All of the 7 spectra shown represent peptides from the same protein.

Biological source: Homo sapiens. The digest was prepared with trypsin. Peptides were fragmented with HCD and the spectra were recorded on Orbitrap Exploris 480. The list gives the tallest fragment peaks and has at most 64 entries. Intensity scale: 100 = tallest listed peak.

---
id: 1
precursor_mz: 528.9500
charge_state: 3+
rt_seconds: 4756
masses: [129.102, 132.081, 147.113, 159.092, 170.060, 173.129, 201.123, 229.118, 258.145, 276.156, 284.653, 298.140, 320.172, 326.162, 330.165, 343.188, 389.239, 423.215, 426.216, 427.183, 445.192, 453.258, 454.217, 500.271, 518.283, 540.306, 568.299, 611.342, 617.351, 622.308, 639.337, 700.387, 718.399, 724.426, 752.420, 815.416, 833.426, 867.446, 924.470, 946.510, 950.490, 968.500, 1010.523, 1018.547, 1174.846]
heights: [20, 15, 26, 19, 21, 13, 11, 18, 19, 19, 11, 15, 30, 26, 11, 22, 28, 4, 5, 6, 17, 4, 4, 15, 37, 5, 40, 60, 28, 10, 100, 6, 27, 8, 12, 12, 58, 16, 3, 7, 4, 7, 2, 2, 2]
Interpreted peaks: 639.337: b_5; 611.342: a_5; 833.426: y_7; 568.299: b_4; 518.283: y_4; 320.172: b_5(2+); 617.351: y_5; 389.239: y_3; 718.399: y_6; 326.162: b_2-NH3; 147.113: y_1; 343.188: b_2; 129.102: y_1-H2O; 276.156: y_2; 159.092: immonium W; 258.145: y_2-H2O; 229.118: internal-LD; 445.192: internal-DTVE; 867.446: b_7; 500.271: y_4-H2O; 173.129: internal-TV-CO; 815.416: y_7-H2O; 752.420: b_6; 284.653: b_4(2+); 201.123: internal-TV; 330.165: internal-LDT; 622.308: b_5-NH3; 724.426: a_6; 946.510: y_8; 968.500: b_8; 700.387: y_6-H2O; 540.306: a_4; 423.215: b_3-NH3; 950.490: b_8-H2O; 453.258: internal-RPQA
Putative IDs:
  WRPQALDTVELEK (confidence 99%)

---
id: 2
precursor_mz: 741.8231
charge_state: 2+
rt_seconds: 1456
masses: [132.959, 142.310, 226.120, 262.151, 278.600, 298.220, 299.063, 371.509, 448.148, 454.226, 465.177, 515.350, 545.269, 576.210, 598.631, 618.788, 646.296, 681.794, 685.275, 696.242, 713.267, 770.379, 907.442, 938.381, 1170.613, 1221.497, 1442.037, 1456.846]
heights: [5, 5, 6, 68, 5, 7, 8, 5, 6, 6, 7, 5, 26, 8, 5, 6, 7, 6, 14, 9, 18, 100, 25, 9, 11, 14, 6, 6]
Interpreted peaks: 770.379: y_7; 262.151: y_2; 545.269: y_5; 907.442: y_8; 713.267: b_6; 685.275: a_6; 1221.497: b_11; 938.381: b_8; 696.242: b_6-NH3; 576.210: b_5; 448.148: b_4; 618.788: y_11(2+); 454.226: y_8(2+); 226.120: internal-PQ
Putative IDs:
  MDNSQHPQPADSR (confidence 99%)

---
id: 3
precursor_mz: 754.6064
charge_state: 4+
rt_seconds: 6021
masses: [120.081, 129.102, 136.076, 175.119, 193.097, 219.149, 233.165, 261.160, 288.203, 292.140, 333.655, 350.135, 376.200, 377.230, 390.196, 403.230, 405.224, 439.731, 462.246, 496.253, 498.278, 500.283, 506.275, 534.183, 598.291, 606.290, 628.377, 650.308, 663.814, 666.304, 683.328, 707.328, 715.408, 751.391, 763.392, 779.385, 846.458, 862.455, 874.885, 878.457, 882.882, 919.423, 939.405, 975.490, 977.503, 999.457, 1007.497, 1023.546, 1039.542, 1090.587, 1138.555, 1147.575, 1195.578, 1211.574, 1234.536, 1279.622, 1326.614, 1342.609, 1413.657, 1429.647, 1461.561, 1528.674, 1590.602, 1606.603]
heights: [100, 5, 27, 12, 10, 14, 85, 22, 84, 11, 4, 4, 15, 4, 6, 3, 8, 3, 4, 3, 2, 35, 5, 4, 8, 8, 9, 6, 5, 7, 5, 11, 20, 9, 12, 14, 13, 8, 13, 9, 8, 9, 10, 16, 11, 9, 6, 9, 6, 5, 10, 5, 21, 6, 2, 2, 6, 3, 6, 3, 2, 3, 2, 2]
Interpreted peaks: 120.081: immonium F; 233.165: a_2; 288.203: y_2; 500.283: y_4; 136.076: immonium Y; 261.160: b_2; 1195.578: y_10; 715.408: y_6; 975.490: y_8; 874.885: y_15(2+); 846.458: y_7; 175.119: y_1; 292.140: internal-PGH; 707.328: y_12(2+); 1138.555: y_9; 939.405: y_16(2+); 628.377: y_5; 862.455: b_9-CH4SO; 405.224: internal-LPGH; 598.291: y_10(2+); 1326.614: y_11; 1039.542: b_10; 1413.657: y_12; 663.814: y_11(2+); 462.246: internal-PGHLG; 350.135: internal-EGY; 1528.674: y_13; 403.230: y_3
Putative IDs:
  FLPGHLGM[Oxidation]GLVEGYDSMGYEMSKPDLR (confidence 99%)

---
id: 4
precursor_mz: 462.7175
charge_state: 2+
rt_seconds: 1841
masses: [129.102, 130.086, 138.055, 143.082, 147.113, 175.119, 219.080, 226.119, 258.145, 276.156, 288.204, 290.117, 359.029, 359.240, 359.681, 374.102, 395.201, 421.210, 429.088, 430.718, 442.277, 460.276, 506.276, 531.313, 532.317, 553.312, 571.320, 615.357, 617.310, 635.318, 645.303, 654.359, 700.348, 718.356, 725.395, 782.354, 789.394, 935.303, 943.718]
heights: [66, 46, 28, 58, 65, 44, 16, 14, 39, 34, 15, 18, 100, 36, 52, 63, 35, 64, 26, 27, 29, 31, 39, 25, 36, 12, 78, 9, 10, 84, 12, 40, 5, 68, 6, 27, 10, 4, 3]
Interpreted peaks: 635.318: y_5; 571.320: y_5-CH4SO; 718.356: y_6-CH4SO; 143.082: b_2; 175.119: y_1; 506.276: y_4; 359.240: y_3; 442.277: y_4-CH4SO; 782.354: y_6; 430.718: p-CH4SO(2+); 290.117: b_3; 288.204: y_2; 226.119: b_3-CH4SO; 789.394: y_7-CH4SO; 617.310: y_5-H2O
Putative IDs:
  AAM[Oxidation]EM[Oxidation]ALR (confidence 99%)

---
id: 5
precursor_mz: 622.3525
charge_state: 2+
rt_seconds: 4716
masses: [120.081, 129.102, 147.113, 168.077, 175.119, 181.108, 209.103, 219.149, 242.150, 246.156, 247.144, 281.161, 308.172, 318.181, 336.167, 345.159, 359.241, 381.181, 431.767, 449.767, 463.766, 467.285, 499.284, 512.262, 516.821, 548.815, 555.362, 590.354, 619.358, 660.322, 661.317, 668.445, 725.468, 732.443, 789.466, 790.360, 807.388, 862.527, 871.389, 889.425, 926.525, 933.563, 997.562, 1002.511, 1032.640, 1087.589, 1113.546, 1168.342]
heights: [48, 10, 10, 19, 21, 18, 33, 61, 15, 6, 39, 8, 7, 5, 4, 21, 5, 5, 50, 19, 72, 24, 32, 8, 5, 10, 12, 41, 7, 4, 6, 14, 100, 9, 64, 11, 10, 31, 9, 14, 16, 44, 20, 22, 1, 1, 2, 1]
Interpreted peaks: 725.468: y_7-CH4SO; 463.766: y_8(2+); 789.466: y_7; 219.149: a_2; 431.767: y_8-CH4SO(2+); 120.081: immonium F; 933.563: y_9-CH4SO; 590.354: p-CH4SO(2+); 247.144: b_2; 209.103: internal-AH; 499.284: y_9(2+); 862.527: y_8-CH4SO; 467.285: y_9-CH4SO(2+); 175.119: y_1; 997.562: y_9; 181.108: internal-AH-CO; 926.525: y_8; 668.445: y_6-CH4SO; 555.362: y_5-CH4SO; 548.815: y_10(2+); 732.443: y_6; 512.262: b_5; 619.358: y_5; 308.172: internal-VAH; 246.156: y_2; 516.821: y_10-CH4SO(2+); 318.181: b_3; 359.241: y_3
Putative IDs:
  FVAHGLM[Oxidation]ILAR (confidence 99%)

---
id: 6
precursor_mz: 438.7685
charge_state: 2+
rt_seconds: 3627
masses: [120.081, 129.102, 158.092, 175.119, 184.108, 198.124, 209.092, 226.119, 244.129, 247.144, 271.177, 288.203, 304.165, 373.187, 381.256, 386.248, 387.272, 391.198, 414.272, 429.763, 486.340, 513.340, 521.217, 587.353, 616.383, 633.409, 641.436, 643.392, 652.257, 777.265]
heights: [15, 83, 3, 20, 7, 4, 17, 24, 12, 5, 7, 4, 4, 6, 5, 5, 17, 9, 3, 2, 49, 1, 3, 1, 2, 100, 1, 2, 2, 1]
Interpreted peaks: 633.409: y_5; 486.340: y_4; 226.119: b_2-H2O; 175.119: y_1; 387.272: y_3; 120.081: immonium F; 244.129: b_2; 391.198: b_3; 271.177: y_2-NH3; 373.187: b_3-H2O; 247.144: internal-FV; 381.256: y_6(2+); 288.203: y_2; 158.092: y_1-NH3; 429.763: p-H2O(2+); 616.383: y_5-NH3
Putative IDs:
  DKFVVLR (confidence 99%)

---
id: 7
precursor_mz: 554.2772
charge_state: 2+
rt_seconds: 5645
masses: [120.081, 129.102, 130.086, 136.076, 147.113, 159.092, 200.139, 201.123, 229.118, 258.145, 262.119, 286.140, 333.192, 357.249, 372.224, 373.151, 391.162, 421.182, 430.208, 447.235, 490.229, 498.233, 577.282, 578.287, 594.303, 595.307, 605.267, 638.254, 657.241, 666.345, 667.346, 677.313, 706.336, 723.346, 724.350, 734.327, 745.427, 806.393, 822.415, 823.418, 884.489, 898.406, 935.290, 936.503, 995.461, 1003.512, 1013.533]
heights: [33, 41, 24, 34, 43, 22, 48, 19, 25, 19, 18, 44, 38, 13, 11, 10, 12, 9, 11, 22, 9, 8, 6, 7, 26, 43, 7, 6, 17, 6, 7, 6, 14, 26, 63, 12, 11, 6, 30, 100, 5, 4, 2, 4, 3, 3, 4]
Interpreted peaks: 286.140: b_3; 147.113: y_1; 129.102: y_1-H2O; 333.192: y_2; 120.081: immonium F; 822.415: y_6; 594.303: y_4; 723.346: y_5; 130.086: y_1-NH3; 159.092: immonium W; 447.235: y_3; 258.145: a_3; 391.162: internal-EFN; 430.208: y_3-NH3; 373.151: internal-EFN-H2O; 490.229: internal-VEFN; 577.282: y_4-NH3
Putative IDs:
  DGIVEFNWK (confidence 99%)

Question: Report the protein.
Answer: DNA topoisomerase 3-alpha (TOP3A, Q13472).

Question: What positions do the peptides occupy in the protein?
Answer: AAMEMALR (24-31), DGIVEFNWK (278-286), WRPQALDTVELEK (322-334), FVAHGLMILAR (465-475), FLPGHLGMGLVEGYDSMGYEMSKPDLR (559-585), DKFVVLR (601-607), MDNSQHPQPADSR (775-787).

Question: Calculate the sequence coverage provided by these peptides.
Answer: They account for 88 of the protein's 1001 residues (9%).